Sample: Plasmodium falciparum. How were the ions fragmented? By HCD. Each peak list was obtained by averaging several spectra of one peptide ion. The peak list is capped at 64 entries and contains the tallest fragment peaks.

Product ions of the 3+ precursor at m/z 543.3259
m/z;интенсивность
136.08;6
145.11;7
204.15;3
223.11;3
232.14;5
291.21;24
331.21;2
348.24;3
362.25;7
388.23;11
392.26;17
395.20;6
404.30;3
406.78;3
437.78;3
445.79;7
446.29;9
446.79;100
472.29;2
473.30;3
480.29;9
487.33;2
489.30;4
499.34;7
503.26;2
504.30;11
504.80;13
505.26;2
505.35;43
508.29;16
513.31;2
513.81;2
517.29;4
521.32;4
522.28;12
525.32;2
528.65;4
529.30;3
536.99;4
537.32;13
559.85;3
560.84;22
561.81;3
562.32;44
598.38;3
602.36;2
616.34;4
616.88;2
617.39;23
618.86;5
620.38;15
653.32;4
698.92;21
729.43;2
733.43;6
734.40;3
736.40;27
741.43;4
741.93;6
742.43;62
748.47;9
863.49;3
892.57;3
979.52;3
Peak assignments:
Imm-Y	136.08
cleaved tag	145.11
a1	204.15
b1	232.14
y1	291.21
int. DK[+144.1021]	388.23
y2	392.26
b2	395.20
y5-H2O++	437.78
y5++	446.79
a3	480.29
y3-H2O	487.33
int. DK[+144.1021]D	503.26
y6++	504.30
b6++	504.80
y3	505.35
b3	508.29
parent-H2O+++	537.32
y7++	560.84
b7++	562.32
y4-H2O	602.36
int. LDK[+144.1021]D	616.34
y8++	617.39
b8++	618.86
y4	620.38
y9++	698.92
b5	736.40
y5	892.57
Peptide: [+144.1021]-SYLLDK[+144.1021]DLTK[+144.1021]
Confidence in the match: 99%
Modified residues: an iTRAQ 4-plex tag on the N-terminus, an iTRAQ 4-plex tag on K6 and an iTRAQ 4-plex tag on K10 | Formula: C66[13C]9H126N15[15N]3O21 | Monoisotopic mass: 1626.9558 Da | Intensity explained: 69% | Order not shown by the fragments: none